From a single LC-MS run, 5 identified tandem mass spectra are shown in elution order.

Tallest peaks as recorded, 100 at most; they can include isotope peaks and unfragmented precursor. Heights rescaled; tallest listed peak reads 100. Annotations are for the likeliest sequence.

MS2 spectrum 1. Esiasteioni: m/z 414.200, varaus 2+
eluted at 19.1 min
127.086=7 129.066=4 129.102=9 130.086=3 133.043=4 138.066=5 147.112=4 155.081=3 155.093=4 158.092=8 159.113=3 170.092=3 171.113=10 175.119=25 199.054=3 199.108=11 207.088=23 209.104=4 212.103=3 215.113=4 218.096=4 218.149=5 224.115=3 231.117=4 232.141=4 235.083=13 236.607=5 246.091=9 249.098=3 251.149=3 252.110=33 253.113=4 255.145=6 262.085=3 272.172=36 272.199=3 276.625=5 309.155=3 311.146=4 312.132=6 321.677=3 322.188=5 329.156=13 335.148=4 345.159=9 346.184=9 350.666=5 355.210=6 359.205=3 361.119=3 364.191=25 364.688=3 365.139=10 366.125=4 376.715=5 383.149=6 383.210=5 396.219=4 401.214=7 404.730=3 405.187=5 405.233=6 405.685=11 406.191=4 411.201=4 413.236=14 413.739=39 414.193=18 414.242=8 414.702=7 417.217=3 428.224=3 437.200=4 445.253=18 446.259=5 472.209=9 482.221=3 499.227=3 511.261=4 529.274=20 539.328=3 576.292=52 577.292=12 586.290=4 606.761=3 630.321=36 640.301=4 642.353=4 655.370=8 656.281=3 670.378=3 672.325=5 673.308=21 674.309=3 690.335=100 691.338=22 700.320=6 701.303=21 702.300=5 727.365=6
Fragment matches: 690.335 = y6+ | 576.292 = y5+ | 252.110 = b2+ | 175.119 = y1+ | 691.338 = y6+ isotope | 673.308 = y6-NH3+ | 445.253 = y4+ | 329.156 = y3-NH3+ | 235.083 = b2-NH3+ | 577.292 = y5+ isotope | 405.685 = p-NH3++ | 365.139 = b3-H2O+ | 246.091 = int. NM | 346.184 = y3+ | 345.159 = int. NMV | 158.092 = y1-NH3+ | 383.149 = b3+ | 446.259 = y4+ isotope | 218.096 = int. NM-CO | 231.117 = int. MV | 215.113 = y2-NH3+ | 366.125 = b3-NH3+ | 253.113 = b2+ isotope | 232.141 = y2+ | 674.309 = y6-NH3+ isotope | 224.115 = a2+ | 482.221 = b4+ | 428.224 = y4-NH3+
Candidates:
1. HNMVNGR - secure, 99%
Elemental formula: C32H54N14O10S | Share of listed intensity explained: 44%

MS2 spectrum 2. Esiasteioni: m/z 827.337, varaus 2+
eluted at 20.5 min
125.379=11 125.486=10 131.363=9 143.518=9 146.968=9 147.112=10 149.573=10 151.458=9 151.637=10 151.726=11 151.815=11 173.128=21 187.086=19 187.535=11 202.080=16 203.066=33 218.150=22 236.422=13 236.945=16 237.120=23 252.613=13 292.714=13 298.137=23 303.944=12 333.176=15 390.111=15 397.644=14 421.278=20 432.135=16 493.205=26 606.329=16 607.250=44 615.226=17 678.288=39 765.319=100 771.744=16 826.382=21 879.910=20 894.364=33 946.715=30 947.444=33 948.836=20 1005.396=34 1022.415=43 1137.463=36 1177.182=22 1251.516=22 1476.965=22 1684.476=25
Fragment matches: 765.319 = y7+ | 607.250 = y5+ | 1022.415 = y9+ | 678.288 = y6+ | 1137.463 = y10+ | 1005.396 = y9-NH3+ | 203.066 = int. SD | 894.364 = y8+ | 493.205 = y4+ | 298.137 = b3-H2O+ | 218.150 = y2+ | 173.128 = a2+ | 615.226 = b6-NH3+ | 202.080 = int. SN | 432.135 = int. DSND | 333.176 = y3+ | 147.112 = y1+
Candidates:
1. ISDSNDQESANC[Carbamidomethyl]DAK - secure, 99%
Elemental formula: C62H100N20O31S | Share of listed intensity explained: 51%

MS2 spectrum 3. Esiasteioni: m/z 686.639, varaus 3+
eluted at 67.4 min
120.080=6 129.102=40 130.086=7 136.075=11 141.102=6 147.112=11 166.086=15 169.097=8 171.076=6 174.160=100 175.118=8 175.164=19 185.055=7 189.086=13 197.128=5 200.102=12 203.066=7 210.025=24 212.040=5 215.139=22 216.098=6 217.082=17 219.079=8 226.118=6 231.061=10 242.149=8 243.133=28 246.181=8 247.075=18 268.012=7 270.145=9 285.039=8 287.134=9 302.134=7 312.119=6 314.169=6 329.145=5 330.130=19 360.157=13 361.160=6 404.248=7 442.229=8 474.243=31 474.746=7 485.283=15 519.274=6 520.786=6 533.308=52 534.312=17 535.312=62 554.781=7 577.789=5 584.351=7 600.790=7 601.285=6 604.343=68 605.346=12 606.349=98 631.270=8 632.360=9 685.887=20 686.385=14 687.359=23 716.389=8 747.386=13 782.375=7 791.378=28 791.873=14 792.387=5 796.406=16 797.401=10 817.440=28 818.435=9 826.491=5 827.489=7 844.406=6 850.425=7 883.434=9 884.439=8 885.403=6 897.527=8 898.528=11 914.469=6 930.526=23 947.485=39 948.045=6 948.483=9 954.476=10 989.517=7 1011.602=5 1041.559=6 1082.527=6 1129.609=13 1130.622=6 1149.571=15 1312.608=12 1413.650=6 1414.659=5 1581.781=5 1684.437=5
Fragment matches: 129.102 = y1-H2O+ | 791.378 = y13++ | 330.130 = b3+ | 791.873 = y13++ isotope | 747.386 = y6+ | 1312.608 = y10+ | 147.112 = y1+ | 136.075 = imm(Y) | 231.061 = b2+ | 632.360 = y5+ | 782.375 = y13-H2O++ | 302.134 = a3+ | 203.066 = a2+ | 989.517 = y8+ | 404.248 = y3+ | 130.086 = y1-NH3+ | 1413.650 = y11+ | 312.119 = b3-H2O+ | 519.274 = y4+ | 1414.659 = y11+ isotope
Candidates:
1. DDVM[Oxidation]PATYC[Carbamidomethyl]EIDLDKEK - probable, 90%
Elemental formula: C86H136N20O34S2 | Share of listed intensity explained: 16%

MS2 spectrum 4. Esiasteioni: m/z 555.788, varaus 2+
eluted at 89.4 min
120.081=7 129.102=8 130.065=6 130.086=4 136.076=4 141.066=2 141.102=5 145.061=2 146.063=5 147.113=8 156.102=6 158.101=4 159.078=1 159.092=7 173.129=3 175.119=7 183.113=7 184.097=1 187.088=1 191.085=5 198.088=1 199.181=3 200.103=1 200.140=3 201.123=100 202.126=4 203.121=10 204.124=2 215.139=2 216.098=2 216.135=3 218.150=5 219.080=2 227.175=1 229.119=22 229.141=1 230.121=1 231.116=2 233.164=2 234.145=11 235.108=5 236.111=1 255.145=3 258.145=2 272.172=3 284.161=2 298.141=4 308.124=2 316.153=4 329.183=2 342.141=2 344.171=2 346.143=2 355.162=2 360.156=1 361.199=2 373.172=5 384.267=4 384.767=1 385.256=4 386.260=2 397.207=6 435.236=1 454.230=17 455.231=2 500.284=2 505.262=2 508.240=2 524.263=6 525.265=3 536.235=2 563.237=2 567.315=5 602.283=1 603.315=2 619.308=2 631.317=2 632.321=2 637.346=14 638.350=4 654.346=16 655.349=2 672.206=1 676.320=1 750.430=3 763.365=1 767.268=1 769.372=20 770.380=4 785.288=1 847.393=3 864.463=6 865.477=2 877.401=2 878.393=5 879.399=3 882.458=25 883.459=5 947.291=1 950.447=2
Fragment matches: 201.123 = a2+ | 882.458 = y8+ | 229.119 = b2+ | 769.372 = y7+ | 454.230 = y4+ | 654.346 = y6+ | 234.145 = y2+ | 147.113 = y1+ | 129.102 = y1-H2O+ | 397.207 = y3+ | 883.459 = y8+ isotope | 567.315 = y5+ | 373.172 = int. DSLG | 770.380 = y7+ isotope | 136.076 = imm(Y) | 202.126 = a2+ isotope | 130.086 = y1-NH3+ | 298.141 = int. LDS-H2O | 316.153 = int. LDS | 199.181 = int. IL-CO | 216.135 = y2-H2O+ | 655.349 = y6+ isotope | 258.145 = int. SLG | 455.231 = y4+ isotope | 284.161 = y5++ | 308.124 = int. GYS | 230.121 = b2+ isotope | 227.175 = int. IL
Candidates:
1. DILDSLGYSK - secure, 99%
Elemental formula: C49H79N11O18 | Share of listed intensity explained: 57%

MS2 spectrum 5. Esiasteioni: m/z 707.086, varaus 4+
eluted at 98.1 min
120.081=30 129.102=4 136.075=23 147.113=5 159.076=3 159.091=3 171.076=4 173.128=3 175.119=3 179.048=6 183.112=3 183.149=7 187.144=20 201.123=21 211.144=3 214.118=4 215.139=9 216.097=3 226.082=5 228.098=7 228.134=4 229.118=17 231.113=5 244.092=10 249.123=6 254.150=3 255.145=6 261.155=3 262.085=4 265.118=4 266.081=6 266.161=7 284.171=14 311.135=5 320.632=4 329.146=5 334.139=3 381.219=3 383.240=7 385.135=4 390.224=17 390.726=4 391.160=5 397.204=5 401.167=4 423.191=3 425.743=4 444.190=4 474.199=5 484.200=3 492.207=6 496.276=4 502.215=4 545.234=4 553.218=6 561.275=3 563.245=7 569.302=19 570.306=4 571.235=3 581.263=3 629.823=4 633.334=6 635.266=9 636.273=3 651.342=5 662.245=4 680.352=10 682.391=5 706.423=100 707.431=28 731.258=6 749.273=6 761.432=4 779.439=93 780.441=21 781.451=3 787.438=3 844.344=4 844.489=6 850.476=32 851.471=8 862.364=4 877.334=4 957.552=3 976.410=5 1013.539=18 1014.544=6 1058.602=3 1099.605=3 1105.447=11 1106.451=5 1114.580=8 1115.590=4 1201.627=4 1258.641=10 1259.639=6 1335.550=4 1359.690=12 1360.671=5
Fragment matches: 779.439 = y7+ | 850.476 = y8+ | 120.081 = imm(F) | 136.075 = imm(Y) | 780.441 = y7+ isotope | 201.123 = a2+ | 187.144 = int. TI-CO | 569.302 = y5+ | 1013.539 = y9+ | 229.118 = b2+ | 390.224 = y7++ | 284.171 = y2+ | 1359.690 = y13+ | 1105.447 = b10+ | 680.352 = y13++ | 244.092 = int. NE | 1258.641 = y12+ | 215.139 = int. TI | 1114.580 = y10+ | 383.240 = y3+ | 183.149 = int. PI-CO | 266.161 = y2-H2O+ | 633.334 = int. PIGEVH | 492.207 = int. NEFT | 1014.544 = y9+ isotope | 1259.639 = y12+ isotope | 749.273 = b7+ | 249.123 = int. FT | 731.258 = b7-H2O+ | 682.391 = y6+ | 391.160 = int. NEF | 147.113 = y1+ | 1106.451 = b10+ isotope | 226.082 = int. NE-H2O | 231.113 = int. FT-H2O | 976.410 = b9+ | 228.134 = y6+++ | 761.432 = y7-H2O+ | 496.276 = int. PIGEV | 502.215 = b5+ | 390.726 = y7++ isotope | 1201.627 = y11+ | 862.364 = b8+ | 425.743 = y8++ | 844.344 = b8-H2O+ | 265.118 = int. TY | 401.167 = b4+ | 129.102 = y1-H2O+ | 1115.590 = y10+ isotope | 1335.550 = b12-H2O+ | 570.306 = y5+ isotope | 662.245 = b6+ | 629.823 = y12++ | 262.085 = int. TC[Carbamidomethyl] | 211.144 = int. PI | 159.076 = int. TG | 381.219 = y7-H2O++ | 216.097 = int. NE-CO | 781.451 = y7+ 2nd isotope | 484.200 = b5-H2O+
Candidates:
1. VEGDTC[Carbamidomethyl]SLNEFTITGSTYAPIGEVHK - secure, 99%
Elemental formula: C122H189N31O44S | Share of listed intensity explained: 66%

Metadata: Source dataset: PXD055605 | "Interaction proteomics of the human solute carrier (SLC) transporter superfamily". The sample was prepared from Homo sapiens. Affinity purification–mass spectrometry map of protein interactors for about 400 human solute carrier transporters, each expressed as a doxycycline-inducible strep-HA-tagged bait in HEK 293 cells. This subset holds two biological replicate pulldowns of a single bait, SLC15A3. Recorded for this sample: strain: HEK 293 Jump In T-REx; material: cells; genotype: overexpression of strep-HA-tagged SLC15A3; treatment: doxycycline induction; dose: 1 µg/mL doxycycline; time: 24 h induction; medium: high-glucose DMEM with 10% FBS; extract: StrepTactin affinity purification. Proteolytic enzyme: trypsin. Acquisition details: instrument Q Exactive, fragmentation HCD.